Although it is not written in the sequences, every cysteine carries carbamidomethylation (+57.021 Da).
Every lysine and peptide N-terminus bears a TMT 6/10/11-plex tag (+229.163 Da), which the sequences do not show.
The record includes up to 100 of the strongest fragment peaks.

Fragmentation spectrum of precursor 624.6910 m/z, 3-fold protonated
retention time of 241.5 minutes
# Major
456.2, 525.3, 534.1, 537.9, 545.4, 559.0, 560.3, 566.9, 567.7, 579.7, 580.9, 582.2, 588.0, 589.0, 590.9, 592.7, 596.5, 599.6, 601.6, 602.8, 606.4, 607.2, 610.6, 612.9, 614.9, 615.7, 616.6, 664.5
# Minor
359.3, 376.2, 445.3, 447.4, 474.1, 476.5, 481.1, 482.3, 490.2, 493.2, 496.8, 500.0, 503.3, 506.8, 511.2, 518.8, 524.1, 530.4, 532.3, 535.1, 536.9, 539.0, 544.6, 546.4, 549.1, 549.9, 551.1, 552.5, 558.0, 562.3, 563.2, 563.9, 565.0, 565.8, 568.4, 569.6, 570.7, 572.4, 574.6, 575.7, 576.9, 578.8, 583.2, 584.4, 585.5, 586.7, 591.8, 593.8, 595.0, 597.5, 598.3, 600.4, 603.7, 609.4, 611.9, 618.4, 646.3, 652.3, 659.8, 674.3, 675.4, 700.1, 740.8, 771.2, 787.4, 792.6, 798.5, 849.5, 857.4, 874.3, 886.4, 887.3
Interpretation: AALLAELSSLEADALR, fairly high
Chemical formula: C79[13C]4H143N20[15N]O27; Mass error: -2.9 ppm; Share of listed intensity explained: 8%; Bonds covered: 5 of 15; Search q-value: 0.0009
Interpreted peaks: 537.9: y10(2+), 664.5: b11(2+), 545.4: y5, 849.5: b15(2+), 674.3: y6, 787.4: y7, 798.5: b6, 675.4: y6 isotope

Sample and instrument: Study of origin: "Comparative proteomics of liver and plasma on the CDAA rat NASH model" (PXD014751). Organism(s): Rattus norvegicus. Recorded for this sample: strain: Han Wistar (RjHan:WI); time: 12 weeks on diet; diet: CDAA and CSAA animals mixed in one TMT plex. Proteins were digested with trypsin. Instrument: Orbitrap Fusion Lumos; fragmentation: CID. Fragment masses are of low resolution, good to about 0.5 m/z.